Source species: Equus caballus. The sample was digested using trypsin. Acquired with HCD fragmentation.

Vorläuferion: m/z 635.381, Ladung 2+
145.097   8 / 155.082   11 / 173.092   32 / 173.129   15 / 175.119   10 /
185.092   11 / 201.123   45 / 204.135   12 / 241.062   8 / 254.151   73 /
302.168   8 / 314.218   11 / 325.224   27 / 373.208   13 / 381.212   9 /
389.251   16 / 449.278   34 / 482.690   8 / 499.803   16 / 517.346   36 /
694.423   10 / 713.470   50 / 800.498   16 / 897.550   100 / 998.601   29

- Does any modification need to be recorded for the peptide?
  No, nothing to report.

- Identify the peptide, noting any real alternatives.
  * ATVTPSPVKGKGK - high

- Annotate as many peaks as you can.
  145.10 is a2; 155.08 is b2-H2O; 173.09 is b2; 173.13 is int. TV-CO; 185.09 is int. PS; 201.12 is int. TV; 204.14 is y2; 254.15 is b3-H2O; 314.22 is y3-H2O; 325.22 is int. PVK; 373.21 is b4; 381.21 is int. PSPV; 389.25 is y4; 449.28 is y9^2; 499.80 is y10^2; 517.35 is y5; 713.47 is y7; 800.50 is y8; 897.55 is y9; 998.60 is y10

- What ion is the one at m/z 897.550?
  The peak at m/z 897.550 is assigned to y9, which represents the last 9 residues (PSPVKGKGK), charge 1+.

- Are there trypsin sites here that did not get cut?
  Yes, 2; the enzyme did not cut after K9 and K11.

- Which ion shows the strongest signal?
  Ion: y9. m/z: 897.550. Corresponds to the last 9 residues (PSPVKGKGK), charge 1+.